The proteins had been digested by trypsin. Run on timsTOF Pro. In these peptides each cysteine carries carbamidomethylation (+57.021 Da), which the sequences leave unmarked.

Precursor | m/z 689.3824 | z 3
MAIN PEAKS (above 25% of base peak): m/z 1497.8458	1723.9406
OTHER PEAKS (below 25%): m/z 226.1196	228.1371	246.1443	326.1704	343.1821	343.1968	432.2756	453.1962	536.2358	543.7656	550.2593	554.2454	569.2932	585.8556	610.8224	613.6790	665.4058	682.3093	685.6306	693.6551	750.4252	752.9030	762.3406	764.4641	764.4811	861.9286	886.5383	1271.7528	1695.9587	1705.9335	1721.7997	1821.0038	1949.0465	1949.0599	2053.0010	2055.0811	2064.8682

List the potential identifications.
LLRPANVVVAHTPEPEPQV (prob. 99%)

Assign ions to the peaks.
226.1196: int. PQ; 246.1443: y2; 326.1704: y3-NH3; 343.1968: y3; 432.2756: b8++; 453.1962: int. PEPE; 543.7656: y10-H2O++; 569.2932: y5; 585.8556: b11++; 665.4058: b6; 764.4811: b7; 1271.7528: b12; 1497.8458: b14; 1695.9587: a16; 1705.9335: b16-H2O; 1723.9406: b16; 1821.0038: b17; 1949.0599: b18

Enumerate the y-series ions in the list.
y2, y3 and y5.

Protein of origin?
Protein GrpE (grpE, B2UL08), residues 166 to 184.

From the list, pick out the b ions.
b6, b7, b8, b11, b12, b14, b16, b17 and b18.